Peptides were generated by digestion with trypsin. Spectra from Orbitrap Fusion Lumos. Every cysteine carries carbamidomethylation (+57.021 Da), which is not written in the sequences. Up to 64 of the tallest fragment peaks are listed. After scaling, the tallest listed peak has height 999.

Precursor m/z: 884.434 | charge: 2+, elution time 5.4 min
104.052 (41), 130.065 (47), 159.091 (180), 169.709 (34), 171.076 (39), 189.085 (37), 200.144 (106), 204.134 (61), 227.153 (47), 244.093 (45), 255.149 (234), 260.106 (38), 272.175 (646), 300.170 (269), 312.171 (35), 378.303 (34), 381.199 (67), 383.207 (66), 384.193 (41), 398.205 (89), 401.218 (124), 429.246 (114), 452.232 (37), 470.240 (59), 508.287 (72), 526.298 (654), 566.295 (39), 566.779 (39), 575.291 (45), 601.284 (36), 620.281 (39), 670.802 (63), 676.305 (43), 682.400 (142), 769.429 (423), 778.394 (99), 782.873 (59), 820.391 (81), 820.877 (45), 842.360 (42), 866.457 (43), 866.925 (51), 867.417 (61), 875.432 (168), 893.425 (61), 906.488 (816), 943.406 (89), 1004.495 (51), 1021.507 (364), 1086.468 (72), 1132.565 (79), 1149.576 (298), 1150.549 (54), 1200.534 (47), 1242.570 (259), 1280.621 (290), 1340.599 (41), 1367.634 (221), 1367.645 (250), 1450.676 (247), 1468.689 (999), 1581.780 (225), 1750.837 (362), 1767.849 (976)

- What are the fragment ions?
  104.052	M immonium
159.091	W immonium
171.076	int(TS-H2O)
189.085	int(TS)
204.134	y2
244.093	int(QD)
260.106	int(MQ)
272.175	a2
300.170	b2
381.199	int(HSR)
383.207	b3-H2O
401.218	b3
429.246	y4
470.240	b4-H2O
526.298	y5
566.779	y10-NH3²⁺
575.291	y10²⁺
601.284	b5-H2O
682.400	y6
769.429	y7
782.873	b13²⁺
875.432	precursor-H2O²⁺
906.488	y8
1004.495	y9-NH3
1021.507	y9
1086.468	b9
1149.576	y10
1242.570	b10
1280.621	y11
1367.645	y12
1450.676	y13-H2O
1468.689	y13
1581.780	y14
1767.849	precursor

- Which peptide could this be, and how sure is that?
  WLTSMQDHSRPPQGK
Reliability: very high
Not ruled out: none

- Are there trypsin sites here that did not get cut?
  There are none.

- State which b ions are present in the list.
  b2, b3, b9, b10 and b13.